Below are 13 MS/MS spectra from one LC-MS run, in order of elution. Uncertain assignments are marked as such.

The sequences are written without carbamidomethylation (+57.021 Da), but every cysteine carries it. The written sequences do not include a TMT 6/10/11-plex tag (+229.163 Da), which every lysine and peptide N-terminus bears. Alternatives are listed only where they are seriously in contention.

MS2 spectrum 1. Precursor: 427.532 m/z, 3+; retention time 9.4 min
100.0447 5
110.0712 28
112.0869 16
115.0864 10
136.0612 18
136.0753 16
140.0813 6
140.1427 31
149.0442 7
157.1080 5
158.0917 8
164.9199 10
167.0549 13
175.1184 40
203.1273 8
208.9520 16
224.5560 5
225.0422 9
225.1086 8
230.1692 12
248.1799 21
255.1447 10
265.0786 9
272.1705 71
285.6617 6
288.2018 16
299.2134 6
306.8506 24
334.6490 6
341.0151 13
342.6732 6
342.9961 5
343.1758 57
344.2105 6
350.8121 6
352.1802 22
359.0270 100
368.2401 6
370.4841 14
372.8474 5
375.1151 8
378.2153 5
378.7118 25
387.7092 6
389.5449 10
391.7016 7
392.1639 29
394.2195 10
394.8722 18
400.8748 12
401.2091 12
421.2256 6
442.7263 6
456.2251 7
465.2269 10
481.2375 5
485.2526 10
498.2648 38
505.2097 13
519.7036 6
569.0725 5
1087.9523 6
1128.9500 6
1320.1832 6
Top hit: DRS[+79.9663]DPEPR
P(correct): 85%
Calculated mass: 1279.5761 Da
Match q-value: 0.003
Order not shown by the fragments: D1-S3
Explained peaks: 175.1184: y1 | 272.1705: y2 | 401.2091: y3 | 498.2648: y4 | 334.6490: b3++ | 392.1639: b4++ | 505.2097: b6++ | 157.1080: y1-H2O | 158.0917: y1-NH3 | 255.1447: y2-NH3 | 481.2375: y4-NH3 | 285.6617: b3-H3PO4++ | 343.1758: b4-H3PO4++ | 391.7016: b5-H3PO4++ | 456.2251: b6-H3PO4++ | 394.8722: precursor-H3PO4+++ | 112.0869: immonium R-NH3 | 230.1692: whole tag

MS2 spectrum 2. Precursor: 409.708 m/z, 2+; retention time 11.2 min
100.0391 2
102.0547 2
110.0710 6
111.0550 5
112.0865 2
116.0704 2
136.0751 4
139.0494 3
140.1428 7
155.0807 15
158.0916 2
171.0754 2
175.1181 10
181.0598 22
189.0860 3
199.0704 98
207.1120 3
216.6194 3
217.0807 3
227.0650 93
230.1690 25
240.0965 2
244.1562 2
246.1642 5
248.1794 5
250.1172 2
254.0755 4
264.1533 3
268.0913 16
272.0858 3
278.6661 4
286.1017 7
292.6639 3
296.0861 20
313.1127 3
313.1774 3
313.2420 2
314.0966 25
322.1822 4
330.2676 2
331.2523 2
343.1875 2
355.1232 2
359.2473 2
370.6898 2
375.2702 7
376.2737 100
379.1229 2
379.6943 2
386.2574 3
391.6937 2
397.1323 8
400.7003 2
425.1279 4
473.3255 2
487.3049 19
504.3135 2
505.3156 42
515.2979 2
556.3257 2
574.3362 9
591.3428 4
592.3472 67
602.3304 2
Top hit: no confident match

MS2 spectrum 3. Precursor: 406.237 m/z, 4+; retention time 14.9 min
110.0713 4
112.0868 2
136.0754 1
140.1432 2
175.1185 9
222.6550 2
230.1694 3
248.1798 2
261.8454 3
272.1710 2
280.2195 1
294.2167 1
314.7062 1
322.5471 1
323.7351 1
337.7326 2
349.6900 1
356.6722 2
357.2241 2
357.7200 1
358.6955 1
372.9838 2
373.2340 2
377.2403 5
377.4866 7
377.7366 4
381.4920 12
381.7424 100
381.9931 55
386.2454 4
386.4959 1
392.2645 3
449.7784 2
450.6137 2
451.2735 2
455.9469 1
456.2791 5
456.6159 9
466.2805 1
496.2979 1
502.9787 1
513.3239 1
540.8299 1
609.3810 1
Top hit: KSHSLS[+79.9663]IRR
P(correct): 70%
Explained peaks: 175.1185: y1 | 222.6550: y3++ | 294.2167: b1++ | 337.7326: b2++ | 449.7784: b4++ | 513.3239: y4-H3PO4 | 357.2241: y6-H3PO4++ | 540.8299: b6-H3PO4++ | 381.7424: precursor-H3PO4++++ | 110.0713: immonium H | 112.0868: immonium R-NH3 | 230.1694: whole tag | 381.9931: precursor-H3PO4++++ M+1

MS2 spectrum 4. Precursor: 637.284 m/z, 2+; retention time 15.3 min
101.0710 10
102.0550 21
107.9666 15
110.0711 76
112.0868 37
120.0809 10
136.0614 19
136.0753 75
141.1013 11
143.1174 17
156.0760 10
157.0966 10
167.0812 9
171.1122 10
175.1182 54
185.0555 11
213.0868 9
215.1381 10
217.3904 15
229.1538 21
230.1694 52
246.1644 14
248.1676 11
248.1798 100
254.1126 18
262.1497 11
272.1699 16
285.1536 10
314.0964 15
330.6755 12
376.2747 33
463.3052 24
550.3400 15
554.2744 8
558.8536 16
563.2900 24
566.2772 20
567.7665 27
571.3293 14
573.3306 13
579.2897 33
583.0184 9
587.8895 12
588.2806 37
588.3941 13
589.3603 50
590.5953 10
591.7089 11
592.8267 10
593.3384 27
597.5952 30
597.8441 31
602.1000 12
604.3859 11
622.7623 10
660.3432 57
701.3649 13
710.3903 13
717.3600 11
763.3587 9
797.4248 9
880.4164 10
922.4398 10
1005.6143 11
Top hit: no confident match

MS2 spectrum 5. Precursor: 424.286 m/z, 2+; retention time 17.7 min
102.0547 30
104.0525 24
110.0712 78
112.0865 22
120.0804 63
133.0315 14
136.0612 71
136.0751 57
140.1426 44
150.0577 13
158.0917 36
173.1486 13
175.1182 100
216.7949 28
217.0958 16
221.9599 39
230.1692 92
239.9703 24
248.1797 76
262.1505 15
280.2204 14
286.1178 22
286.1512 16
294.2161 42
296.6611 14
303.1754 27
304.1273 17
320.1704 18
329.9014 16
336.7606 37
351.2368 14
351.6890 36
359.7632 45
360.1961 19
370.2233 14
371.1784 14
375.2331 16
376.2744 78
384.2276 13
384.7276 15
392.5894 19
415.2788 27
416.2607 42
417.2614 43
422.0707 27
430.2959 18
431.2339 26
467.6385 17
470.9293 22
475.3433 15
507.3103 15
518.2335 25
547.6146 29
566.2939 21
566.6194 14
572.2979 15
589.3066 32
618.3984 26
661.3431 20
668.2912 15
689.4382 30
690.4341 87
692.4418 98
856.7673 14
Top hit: no peptide assigned

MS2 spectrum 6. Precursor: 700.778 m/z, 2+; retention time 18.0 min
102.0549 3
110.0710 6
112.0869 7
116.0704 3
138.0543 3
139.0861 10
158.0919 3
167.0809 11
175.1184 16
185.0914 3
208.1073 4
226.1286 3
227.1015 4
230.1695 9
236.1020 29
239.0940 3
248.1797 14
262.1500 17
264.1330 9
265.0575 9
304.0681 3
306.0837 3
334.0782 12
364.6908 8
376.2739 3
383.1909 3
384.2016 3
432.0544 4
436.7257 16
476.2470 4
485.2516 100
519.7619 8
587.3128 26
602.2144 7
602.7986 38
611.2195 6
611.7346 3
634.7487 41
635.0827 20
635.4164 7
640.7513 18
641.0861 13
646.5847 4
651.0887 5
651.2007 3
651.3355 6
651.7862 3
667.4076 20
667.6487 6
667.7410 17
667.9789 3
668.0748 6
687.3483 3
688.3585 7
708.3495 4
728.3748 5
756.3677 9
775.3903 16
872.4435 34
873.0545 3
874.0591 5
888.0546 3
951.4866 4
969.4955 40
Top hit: unidentified

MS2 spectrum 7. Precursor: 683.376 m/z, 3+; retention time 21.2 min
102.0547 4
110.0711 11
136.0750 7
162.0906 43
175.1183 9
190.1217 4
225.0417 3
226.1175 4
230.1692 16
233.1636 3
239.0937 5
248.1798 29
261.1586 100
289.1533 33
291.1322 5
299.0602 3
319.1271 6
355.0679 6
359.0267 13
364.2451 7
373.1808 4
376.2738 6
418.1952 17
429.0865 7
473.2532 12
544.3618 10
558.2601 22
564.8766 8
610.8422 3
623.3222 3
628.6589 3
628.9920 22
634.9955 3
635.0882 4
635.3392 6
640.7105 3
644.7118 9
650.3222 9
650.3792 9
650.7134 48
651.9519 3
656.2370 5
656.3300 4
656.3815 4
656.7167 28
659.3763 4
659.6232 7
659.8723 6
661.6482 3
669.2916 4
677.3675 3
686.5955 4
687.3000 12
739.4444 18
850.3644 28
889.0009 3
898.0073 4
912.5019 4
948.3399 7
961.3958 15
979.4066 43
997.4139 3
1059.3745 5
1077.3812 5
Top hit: SSS[+79.9663]PHDKNLPAK
P(correct): 20%
Other possibilities: S[+79.9663]SSPHDKNLPAK - 5%
Explained peaks, taking the likeliest candidate: 376.2738: y1 | 544.3618: y3 | 564.8766: y6++ | 739.4444: y9++ | 473.2532: b3-H3PO4 | 650.7134: precursor-H3PO4+++ | 677.3675: precursor-H2O+++ | 110.0711: immonium H | 230.1692: whole tag

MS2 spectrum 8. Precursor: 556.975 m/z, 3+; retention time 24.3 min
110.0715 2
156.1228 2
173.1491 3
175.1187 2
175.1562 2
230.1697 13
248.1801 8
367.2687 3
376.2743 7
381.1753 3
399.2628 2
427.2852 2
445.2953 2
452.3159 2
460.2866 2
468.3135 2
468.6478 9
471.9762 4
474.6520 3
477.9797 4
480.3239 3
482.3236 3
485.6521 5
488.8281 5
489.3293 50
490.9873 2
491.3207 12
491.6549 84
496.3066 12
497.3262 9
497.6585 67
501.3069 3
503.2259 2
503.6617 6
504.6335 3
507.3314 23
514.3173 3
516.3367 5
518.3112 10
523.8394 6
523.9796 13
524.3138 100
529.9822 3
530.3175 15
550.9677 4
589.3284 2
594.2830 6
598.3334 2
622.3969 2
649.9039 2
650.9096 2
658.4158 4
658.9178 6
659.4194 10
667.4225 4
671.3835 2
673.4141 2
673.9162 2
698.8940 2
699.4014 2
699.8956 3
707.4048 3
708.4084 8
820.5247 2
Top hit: no reliable match

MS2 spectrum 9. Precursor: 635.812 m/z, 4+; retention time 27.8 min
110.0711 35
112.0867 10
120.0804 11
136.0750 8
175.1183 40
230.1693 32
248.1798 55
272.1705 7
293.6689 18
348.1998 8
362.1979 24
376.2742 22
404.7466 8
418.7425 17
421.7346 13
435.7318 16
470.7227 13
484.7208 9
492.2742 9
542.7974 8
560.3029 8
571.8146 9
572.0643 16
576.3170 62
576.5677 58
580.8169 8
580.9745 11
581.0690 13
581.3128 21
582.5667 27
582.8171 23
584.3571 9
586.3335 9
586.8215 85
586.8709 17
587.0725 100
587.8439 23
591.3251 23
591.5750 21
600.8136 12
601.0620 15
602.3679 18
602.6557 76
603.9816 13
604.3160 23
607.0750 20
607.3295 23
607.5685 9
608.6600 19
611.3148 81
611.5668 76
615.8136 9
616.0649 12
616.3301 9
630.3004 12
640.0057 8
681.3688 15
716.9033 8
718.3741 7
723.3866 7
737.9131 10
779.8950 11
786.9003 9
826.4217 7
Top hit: RMS[+79.9663]HFLTVPANRPES[+79.9663]PRR
P(correct): 90%
Calculated mass: 2539.2236 Da
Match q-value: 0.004
Order not shown by the fragments: R1-F5, L6-V8, P9-R17
Explained peaks: 175.1183: y1 | 630.3004: y10++ | 786.9003: y13++ | 484.7208: b5++ | 581.3128: y10-H3PO4++ | 681.3688: y12-H3PO4++ | 737.9131: y13-H3PO4++ | 586.3335: b3-H3PO4 | 293.6689: b3-H3PO4++ | 723.3866: b4-H3PO4 | 362.1979: b4-H3PO4++ | 435.7318: b5-H3PO4++ | 492.2742: b6-H3PO4++ | 542.7974: b7-H3PO4++ | 611.3148: precursor-H3PO4++++ | 110.0711: immonium H | 112.0867: immonium R-NH3 | 120.0804: immonium F | 230.1693: whole tag | 611.5668: precursor-H3PO4++++ M+1

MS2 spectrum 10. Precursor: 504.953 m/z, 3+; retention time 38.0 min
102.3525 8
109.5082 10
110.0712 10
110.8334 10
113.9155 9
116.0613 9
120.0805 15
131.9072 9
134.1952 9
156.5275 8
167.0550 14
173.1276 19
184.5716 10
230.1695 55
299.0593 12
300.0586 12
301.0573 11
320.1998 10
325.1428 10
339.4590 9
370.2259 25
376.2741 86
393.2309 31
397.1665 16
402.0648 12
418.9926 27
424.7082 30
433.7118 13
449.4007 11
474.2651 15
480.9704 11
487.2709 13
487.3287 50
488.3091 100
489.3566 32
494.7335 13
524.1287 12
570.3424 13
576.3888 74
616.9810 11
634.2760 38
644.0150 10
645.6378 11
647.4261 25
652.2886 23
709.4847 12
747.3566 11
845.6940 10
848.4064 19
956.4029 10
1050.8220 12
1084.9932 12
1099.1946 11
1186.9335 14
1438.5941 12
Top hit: S[+79.9663]APSLTASLK
P(correct): 98%
Calculated mass: 1511.8366 Da
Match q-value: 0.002
Order not shown by the fragments: A2-S4, L5-T6
Explained peaks: 376.2741: y1 | 489.3566: y2 | 576.3888: y3 | 647.4261: y4 | 397.1665: b1 | 652.2886: b4 | 370.2259: b2-H3PO4 | 634.2760: b4-H2O | 747.3566: b5-H2O | 848.4064: b6-H2O | 230.1695: whole tag

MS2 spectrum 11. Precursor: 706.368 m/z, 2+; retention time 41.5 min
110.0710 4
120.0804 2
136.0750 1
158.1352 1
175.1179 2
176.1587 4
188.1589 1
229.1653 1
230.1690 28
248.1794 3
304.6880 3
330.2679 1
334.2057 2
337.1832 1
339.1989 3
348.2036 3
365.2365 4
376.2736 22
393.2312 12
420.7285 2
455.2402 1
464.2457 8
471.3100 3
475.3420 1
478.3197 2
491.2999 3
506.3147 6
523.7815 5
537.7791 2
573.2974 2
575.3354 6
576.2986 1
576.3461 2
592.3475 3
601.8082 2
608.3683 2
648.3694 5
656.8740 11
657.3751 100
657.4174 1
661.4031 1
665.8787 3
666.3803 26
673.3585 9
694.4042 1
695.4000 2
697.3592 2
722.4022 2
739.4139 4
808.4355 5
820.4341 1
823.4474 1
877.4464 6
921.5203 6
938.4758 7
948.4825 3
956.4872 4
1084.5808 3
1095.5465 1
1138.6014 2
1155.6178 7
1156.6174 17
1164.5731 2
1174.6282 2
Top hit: YLS[+79.9663]FTDK
P(correct): 95%
Calculated mass: 1410.7202 Da
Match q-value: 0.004
Order not shown by the fragments: none
Explained peaks: 376.2736: y1 | 491.2999: y2 | 592.3475: y3 | 739.4139: y4 | 393.2312: b1 | 506.3147: b2 | 808.4355: y5-H3PO4 | 921.5203: y6-H3PO4 | 575.3354: b3-H3PO4 | 722.4022: b4-H3PO4 | 823.4474: b5-H3PO4 | 938.4758: b6-H3PO4 | 365.2365: a1 | 478.3197: a2 | 657.3751: precursor-H3PO4++ | 697.3592: precursor-H2O++ | 120.0804: immonium F | 136.0750: immonium Y | 230.1690: whole tag

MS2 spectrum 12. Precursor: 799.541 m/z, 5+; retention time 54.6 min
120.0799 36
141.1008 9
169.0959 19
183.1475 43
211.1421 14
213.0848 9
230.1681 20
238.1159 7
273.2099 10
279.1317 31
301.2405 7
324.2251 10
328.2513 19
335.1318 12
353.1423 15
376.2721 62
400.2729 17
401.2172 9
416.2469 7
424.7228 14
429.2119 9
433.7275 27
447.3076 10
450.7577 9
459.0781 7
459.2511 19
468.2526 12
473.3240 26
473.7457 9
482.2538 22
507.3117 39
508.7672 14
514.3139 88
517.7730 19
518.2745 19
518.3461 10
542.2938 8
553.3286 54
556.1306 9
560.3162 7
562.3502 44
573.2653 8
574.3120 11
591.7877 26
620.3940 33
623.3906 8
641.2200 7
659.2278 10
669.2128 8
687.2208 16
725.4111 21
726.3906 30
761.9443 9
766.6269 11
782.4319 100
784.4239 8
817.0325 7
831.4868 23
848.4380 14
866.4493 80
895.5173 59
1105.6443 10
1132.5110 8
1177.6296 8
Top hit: not identified

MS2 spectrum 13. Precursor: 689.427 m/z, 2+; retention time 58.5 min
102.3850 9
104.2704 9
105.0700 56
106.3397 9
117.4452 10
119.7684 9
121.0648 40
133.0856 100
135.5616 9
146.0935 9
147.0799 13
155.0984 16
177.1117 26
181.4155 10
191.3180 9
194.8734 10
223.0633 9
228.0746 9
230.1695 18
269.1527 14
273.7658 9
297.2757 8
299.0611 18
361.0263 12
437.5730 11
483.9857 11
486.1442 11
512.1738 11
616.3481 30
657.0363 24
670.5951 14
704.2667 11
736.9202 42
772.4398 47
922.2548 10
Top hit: unknown

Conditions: The sample analysed here came from Danio rerio. Liver lysis in 8 M urea, trypsin digestion, TMT labelling and pooling, high-pH reverse-phase fractionation into 6 fractions, IMAC phosphopeptide enrichment; nanoLC (EASY-nLC 1000) Q Exactive Plus DDA, HCD. Recorded for this sample: material: liver; extract: IMAC phosphopeptide enrichment; tmt mix: wild type and elovl6 knockout livers. Proteins were digested with trypsin. MS2 spectra: HCD, acquired on Q Exactive Plus.